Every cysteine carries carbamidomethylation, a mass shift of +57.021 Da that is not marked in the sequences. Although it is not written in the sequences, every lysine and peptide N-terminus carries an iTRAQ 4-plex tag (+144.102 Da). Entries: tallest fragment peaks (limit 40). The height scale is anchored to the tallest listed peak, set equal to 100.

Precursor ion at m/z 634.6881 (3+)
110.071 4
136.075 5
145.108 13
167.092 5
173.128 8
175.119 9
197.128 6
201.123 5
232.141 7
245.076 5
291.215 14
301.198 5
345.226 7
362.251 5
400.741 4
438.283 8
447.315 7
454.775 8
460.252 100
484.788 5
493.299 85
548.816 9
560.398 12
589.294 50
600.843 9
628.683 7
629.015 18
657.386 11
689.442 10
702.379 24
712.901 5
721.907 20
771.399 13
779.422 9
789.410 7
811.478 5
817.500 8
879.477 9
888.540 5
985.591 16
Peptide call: SLDEISQPAQELKR [0.99]
Mods: only the fixed ones
Precursor error: -1.9 ppm
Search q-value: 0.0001
Protein match: Collagen alpha-3(VI) chain (COL6A3, P12111)
Organism: Homo sapiens
Measured neutral mass: 1901.042 Da
Ion assignments: 460.252 (b3) | 493.299 (y7^2) | 589.294 (b4) | 702.379 (b5) | 721.907 (y11^2) | 629.015 (precursor-NH3^3) | 985.591 (y7) | 771.399 (b6-H2O) | 145.108 (intact tag) | 560.398 (y3) | 657.386 (y10^2) | 689.442 (y4) | 779.422 (y12^2) | 548.816 (y8-NH3^2) | 600.843 (y9^2) | 175.119 (y1) | 173.128 (IS-CO internal) | 817.500 (y5) | 345.226 (b2) | 232.141 (b1) | 447.315 (y2) | 628.683 (precursor-H2O^3) | 789.410 (b6) | 888.540 (y6) | 484.788 (y7-NH3^2) | 201.123 (IS internal) | 245.076 (DE internal) | 811.478 (PAQELK internal) | 712.901 (y11-H2O^2) | 400.741 (y5-NH3^2)

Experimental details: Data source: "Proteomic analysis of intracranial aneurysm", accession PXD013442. The material is from Homo sapiens. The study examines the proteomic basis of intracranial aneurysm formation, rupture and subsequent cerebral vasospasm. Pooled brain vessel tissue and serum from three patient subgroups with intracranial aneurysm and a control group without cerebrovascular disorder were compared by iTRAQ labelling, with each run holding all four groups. The sample: material: brain vessel tissue; groups in itraq mix: control and three intracranial aneurysm subgroups (pooled). Protease for the digest: trypsin. Precursors were fragmented using HCD; instrument: LTQ Orbitrap.